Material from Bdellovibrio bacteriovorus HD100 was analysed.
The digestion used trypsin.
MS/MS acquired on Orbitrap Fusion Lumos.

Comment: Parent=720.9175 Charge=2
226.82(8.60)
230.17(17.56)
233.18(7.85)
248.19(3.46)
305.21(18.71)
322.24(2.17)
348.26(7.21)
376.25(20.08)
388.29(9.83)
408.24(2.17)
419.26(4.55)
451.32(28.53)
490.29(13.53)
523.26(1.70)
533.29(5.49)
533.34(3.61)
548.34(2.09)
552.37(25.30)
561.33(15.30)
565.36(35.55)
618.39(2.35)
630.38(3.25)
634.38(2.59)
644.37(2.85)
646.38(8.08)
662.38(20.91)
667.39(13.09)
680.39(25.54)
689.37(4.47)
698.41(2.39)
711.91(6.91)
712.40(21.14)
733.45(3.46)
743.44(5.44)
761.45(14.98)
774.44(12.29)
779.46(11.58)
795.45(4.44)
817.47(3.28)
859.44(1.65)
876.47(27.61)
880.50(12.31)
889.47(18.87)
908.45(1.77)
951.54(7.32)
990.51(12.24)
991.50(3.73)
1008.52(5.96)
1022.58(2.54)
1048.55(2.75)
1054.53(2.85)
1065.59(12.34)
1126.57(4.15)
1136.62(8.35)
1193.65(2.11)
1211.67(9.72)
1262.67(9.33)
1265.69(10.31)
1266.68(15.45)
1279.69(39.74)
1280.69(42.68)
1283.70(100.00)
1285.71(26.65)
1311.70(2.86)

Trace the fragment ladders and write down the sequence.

A neutral mass of 1439.820 Da follows from the precursor at m/z 720.9175 with charge 2+.

y ladder (C-terminus first), start = water + proton (19.018):
y1 451.32: +432.30 = K(+304.21)
y2 565.36: +114.04 = N
y3 680.39: +115.03 = D
y4 779.46: +99.07 = V
y5 880.50: +101.04 = T
y6 951.54: +71.04 = A
y7 1065.59: +114.05 = N
Going from the last y ion to the whole peptide (MH+): 375.24 = A with the terminal +304.21

b ions, from the N-terminus, starting at a proton (1.007):
b1 376.25: +375.24 = A with the terminal +304.21
b2 490.29: +114.04 = N
b3 561.33: +71.04 = A
b4 662.38: +101.05 = T
b5 761.45: +99.07 = V
b6 876.47: +115.02 = D
b7 990.51: +114.04 = N
Going from the last b ion to the whole peptide (MH+ minus water): 432.31 = K(+304.21)

The sequence assigned to this spectrum is [+304.2071]-ANATVDNK[+304.2071], and its computed mass is 1439.823 Da.

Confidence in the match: firm
Assigned peaks:
- whole tag, 305.21
- a1, 348.26
- b1, 376.25
- y1, 451.32
- b2, 490.29
- y7++, 533.29
- a3, 533.34
- y2-NH3, 548.34
- b3, 561.33
- y2, 565.36
- a4, 634.38
- b4-H2O, 644.37
- b4, 662.38
- y3, 680.39
- prec-H2O++, 711.91
- prec-NH3++, 712.40
- a5, 733.45
- b5-H2O, 743.44
- b5, 761.45
- y4, 779.46
- b6-NH3, 859.44
- b6, 876.47
- y5, 880.50
- y6, 951.54
- b7, 990.51
- y7-NH3, 1048.55
- y7, 1065.59